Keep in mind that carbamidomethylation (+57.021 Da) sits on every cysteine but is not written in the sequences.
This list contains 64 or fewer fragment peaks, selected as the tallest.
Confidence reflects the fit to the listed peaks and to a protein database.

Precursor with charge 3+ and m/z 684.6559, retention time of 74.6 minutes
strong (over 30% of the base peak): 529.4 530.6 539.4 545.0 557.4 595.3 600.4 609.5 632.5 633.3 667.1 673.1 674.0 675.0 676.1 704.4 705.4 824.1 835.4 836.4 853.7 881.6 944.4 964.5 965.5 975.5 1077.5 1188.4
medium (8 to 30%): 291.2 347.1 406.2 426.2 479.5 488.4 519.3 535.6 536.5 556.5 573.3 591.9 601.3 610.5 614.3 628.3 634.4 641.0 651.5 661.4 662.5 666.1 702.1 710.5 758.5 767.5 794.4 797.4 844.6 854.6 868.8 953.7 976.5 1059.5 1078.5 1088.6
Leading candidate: WCDAKQSVIEMANLDGSK [confident, 99%]
Elemental formula: C86H138N24O30S2
Theoretical neutral mass: 2050.9452 Da
Error: +0.3 ppm
Matched intensity: 57%
Bond coverage: 12 of 17
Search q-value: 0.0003
From protein: Pro-epidermal growth factor (EGF, P01133)
Measured neutral mass: 2050.946 Da
Labelled peaks:
y3: 291.2
y4: 406.2
y5: 519.3
y6: 633.3
y7: 704.4
y8: 835.4
y9: 964.5
y10: 1077.5
y10^2: 539.4
y12^2: 632.5
y16^2: 853.7
b2: 347.1
b5: 661.4
b8: 975.5
b8^2: 488.4
b9: 1088.6
b9^2: 545.0
b10^2: 609.5
b11^2: 675.0
b12^2: 710.5
b13^2: 767.5
b14^2: 824.1
b15^2: 881.6
b17^2: 953.7
b11-H2O^2: 666.1
b13-H2O^2: 758.5
y6 13C: 634.4
y7 13C: 705.4
y8 13C: 836.4
y9 13C: 965.5
b8 13C: 976.5
y10 13C: 1078.5

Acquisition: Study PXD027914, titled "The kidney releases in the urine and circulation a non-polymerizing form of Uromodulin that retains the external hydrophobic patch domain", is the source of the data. Sample organism: Homo sapiens. Conditions of this sample: method: Orbitrap Fusion Lumos, chymotrypsin digest, CID. Enzymatic digestion was performed using chymotrypsin. Method used for fragmentation: CID. Fragments were measured at unit resolution, so match them within 0.5 m/z.